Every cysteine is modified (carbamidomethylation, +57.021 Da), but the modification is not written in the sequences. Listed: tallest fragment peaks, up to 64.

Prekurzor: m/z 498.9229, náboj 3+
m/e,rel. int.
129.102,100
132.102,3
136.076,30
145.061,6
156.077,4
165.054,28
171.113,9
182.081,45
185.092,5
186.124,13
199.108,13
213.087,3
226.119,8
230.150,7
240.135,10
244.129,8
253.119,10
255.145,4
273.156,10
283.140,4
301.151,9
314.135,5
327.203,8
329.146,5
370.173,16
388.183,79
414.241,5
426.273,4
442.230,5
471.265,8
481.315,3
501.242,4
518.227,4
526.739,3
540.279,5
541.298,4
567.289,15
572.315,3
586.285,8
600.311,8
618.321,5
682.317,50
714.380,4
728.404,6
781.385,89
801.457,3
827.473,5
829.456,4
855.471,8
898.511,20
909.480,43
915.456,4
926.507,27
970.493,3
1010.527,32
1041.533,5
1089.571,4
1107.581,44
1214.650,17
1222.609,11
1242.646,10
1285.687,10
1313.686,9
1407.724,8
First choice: SGKDPTKVDRSAAY - 0.99
Chemical formula: C63H103N19O23
Backbone bonds with an ion: 11 of 13
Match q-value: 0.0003
Neutral mass: 1493.747 Da
Residues whose order the peaks leave open: R10-A12
Assigned peaks:
y1 +Y 182.081
y2 +A 253.119
y5 +RSA 567.289
y6 +D 682.317
y7 +V 781.385
y8 +K 909.480
y9 +T 1010.527
y10 +P 1107.581
y11 +D 1222.609
y13 +GK 1407.724
b2 +SG 145.061
b3 +K 273.156
b4 +D 388.183
b6 +PT 586.285
b7 +K 714.380
b12 1242.646
b13 +A 1313.686
y10-H2O 1089.571
b3-H2O 255.145
b4-H2O 370.173
a12 1214.650
a13 1285.687
internal PT-CO 171.113
internal DP-CO 185.092
internal GK 186.124
internal PT 199.108
internal DP 213.087
internal TK 230.150
internal KD 244.129
internal GKD 301.151
internal DPT 314.135
internal PTK 327.203
internal PTKV 426.273
internal KDPT 442.230
internal PTKVD 541.298
immonium Y 136.076

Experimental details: The sample is from Caenorhabditis elegans. Experimental condition: strain: syp-4::ha(ie29); gfp::cosa-1(meIs8); genotype: HA-tagged SYP-4, GFP-tagged COSA-1; material: meiotic nuclei from germline; time: young adult (48 hours after L1); medium: peptone-enriched nematode growth medium with E. coli OP50; treatment: bait: anti-HA antibody (SYP-4::HA); extract: anti-HA immunoprecipitation, in-gel digestion. Digestion: chymotrypsin.